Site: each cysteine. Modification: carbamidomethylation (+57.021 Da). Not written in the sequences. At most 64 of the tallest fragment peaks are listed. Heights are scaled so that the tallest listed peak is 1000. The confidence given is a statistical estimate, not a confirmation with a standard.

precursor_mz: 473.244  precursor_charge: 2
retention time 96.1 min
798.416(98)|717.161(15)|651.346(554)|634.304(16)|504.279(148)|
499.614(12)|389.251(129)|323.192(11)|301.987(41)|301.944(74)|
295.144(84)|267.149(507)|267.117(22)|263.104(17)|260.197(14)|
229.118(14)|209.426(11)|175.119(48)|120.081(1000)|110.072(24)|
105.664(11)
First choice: FFFDLTR (confidence 99%)
Mods: none
Elemental formula: C47H64N10O11
Monoisotopic mass: 944.4756 Da
Intensity explained: 91%
Order not fixed by the main ion series: L5-T6
Peak assignments:
m/z 120.081: Imm-F
m/z 175.119: y_1
m/z 229.118: int. DL
m/z 263.104: int. FD
m/z 267.149: a_2
m/z 295.144: b_2
m/z 389.251: y_3
m/z 504.279: y_4
m/z 651.346: y_5
m/z 798.416: y_6

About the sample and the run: Derived from Arabidopsis thaliana. Sample conditions: strain: Columbia-0; genotype: wild type. Digestion protease: trypsin. Spectra from Q Exactive HF, fragmentation method HCD.